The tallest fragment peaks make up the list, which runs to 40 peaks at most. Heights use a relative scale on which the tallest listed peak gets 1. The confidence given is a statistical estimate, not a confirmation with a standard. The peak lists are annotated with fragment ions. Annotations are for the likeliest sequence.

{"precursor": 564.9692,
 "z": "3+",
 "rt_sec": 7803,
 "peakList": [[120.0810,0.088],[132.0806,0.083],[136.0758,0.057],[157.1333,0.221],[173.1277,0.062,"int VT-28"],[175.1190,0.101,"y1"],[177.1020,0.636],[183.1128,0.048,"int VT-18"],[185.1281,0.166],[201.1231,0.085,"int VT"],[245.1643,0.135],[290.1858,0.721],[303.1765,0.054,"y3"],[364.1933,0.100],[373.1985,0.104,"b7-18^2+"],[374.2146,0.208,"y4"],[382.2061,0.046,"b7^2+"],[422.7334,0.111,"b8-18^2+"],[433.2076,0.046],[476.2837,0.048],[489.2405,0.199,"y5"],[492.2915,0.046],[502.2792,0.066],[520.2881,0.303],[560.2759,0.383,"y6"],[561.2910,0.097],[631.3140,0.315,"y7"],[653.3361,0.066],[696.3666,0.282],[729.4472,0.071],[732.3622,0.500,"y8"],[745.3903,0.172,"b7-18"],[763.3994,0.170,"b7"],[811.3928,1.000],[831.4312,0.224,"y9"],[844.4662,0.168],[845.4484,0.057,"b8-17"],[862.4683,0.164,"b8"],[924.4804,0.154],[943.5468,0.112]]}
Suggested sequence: M[Oxidation]KSVVTTVVTAADAAGR (0.99)
Error: -1.1 ppm | Matched intensity: 39% | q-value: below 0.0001 | Order not shown by the fragments: M1-T7, A15-G16

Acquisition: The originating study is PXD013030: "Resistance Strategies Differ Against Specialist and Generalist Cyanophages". Sample details: organism: Synechococcus; treatment: cyanophage infection. Enzymatic digestion was performed using trypsin. Spectra from Q Exactive, fragmentation method HCD.